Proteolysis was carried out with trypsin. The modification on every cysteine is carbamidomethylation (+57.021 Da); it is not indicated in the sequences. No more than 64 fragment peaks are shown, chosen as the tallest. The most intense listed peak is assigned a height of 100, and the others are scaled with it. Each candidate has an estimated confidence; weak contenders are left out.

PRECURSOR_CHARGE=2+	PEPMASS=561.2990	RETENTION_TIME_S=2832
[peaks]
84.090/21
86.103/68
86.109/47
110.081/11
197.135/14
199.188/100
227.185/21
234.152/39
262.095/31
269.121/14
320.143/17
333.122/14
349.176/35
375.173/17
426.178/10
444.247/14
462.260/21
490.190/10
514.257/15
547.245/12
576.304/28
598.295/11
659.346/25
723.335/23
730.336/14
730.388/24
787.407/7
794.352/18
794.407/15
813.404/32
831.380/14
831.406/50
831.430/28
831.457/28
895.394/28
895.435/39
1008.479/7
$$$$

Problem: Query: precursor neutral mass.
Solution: 1120.583 Da, found by subtracting 1.00728 from the m/z and multiplying the difference by 2.

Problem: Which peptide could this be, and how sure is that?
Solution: IITAM(ox)NLDSK
Estimated confidence: 99%

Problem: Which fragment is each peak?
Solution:
* 349.176 = y(3)
* 462.260 = y(4)
* 576.304 = y(5)
* 723.335 = y(6)
* 895.435 = y(8)
* 444.247 = y(4)-H2O
* 659.346 = y(6)-CH4SO
* 831.430 = y(8)-CH4SO